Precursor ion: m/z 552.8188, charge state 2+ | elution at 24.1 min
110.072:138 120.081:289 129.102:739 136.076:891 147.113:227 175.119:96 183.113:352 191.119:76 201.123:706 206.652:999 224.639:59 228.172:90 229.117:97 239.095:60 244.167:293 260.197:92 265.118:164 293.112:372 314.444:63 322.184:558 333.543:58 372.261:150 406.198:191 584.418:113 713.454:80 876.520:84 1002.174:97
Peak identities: [(136.076, "immonium Y"), (129.102, "y1-H2O"), (201.123, "a2"), (244.167, "y2"), (147.113, "y1"), (406.198, "internal YEL"), (372.261, "y3"), (584.418, "y5"), (229.117, "b2"), (876.520, "y7"), (713.454, "y6")]
Candidate: EVYELVKPK, confident, 99%
Molecular formula: C52H85N11O15; Intensity explained: 50%; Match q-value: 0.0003; From protein: Alanine--glyoxylate aminotransferase family protein (PFDSM3638_07380, A0A5C0XQV0); Position in protein: 9-17; Protein's organism: Pyrococcus furiosus; Order taken from the database: E1-V2, L5-V6

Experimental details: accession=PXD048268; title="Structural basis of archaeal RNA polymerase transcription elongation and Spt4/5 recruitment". Taxonomy: Pyrococcus furiosus. Experimental condition: strain: HisOnly; material: His-tag affinity eluate from cell lysate; genotype: plasmid expressing 6xHis-tag only; treatment: pulldown bait: His-tag only (control); time: 12 hours growth; medium: half-strength SME with yeast extract, peptone, pyruvate; setting: 95 °C, anaerobic. Digestion was done with trypsin. Spectrometer: Q Exactive HF.